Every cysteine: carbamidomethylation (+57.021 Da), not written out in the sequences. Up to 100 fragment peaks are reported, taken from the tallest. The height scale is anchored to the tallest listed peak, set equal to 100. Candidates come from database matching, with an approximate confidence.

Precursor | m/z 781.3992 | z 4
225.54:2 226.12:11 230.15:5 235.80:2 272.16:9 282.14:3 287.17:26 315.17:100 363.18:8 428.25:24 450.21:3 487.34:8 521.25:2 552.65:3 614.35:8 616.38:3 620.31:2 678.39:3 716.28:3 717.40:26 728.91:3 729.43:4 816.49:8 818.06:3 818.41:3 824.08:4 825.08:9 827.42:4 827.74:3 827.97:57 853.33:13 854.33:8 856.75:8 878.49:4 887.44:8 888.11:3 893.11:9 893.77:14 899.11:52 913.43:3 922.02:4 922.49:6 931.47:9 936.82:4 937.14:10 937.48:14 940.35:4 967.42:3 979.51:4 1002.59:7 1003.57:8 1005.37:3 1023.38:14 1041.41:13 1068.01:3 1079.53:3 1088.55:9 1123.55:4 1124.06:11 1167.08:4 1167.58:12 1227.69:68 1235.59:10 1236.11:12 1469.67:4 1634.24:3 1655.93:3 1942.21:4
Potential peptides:
1) [+43.0058]-SALIPQHSAGCDSTPTTKPQWSLELARK | confident
Calculated monoisotopic mass: 3121.5615 Da; Error: +2.0 ppm; Matched intensity: 63%; Protein: Transcription initiation factor TFIID subunit 2 (TAF2, Q6P1X5); Position in protein: 1083-1110; Protein's organism: Homo sapiens; Measured neutral mass: 3121.568 Da; Residues the ladder does not order: S1-L3, P5-Q6, A9-C11, P15-T16, P19-Q20, S22-L23, L25-K28
Ions assigned: 226.12 PQ internal; 230.15 TK internal; 287.17 a3; 315.17 b3; 363.18 PQH internal; 428.25 b4; 450.21 PQHS internal; 487.34 y4; 521.25 PQHSA internal; 614.35 y10^2; 616.38 y5; 678.39 y11^2; 728.91 y12^2; 816.49 y7; 824.08 y22^3; 827.97 y14^2; 878.49 y15^2; 899.11 y24^3; 922.02 y16^2; 931.47 b9-17; 936.82 y25^3; 979.51 y17^2; 1002.59 y8; 1079.53 y19-17^2; 1123.55 y20^2; 1124.06 y20^2+i; 1167.08 y21^2; 1227.69 y10; 1235.59 y22^2

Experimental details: The sample analysed here came from Homo sapiens. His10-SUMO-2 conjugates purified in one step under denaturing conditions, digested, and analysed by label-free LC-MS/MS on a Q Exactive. The proteins were cleaved with trypsin. Fragmentation technique: HCD.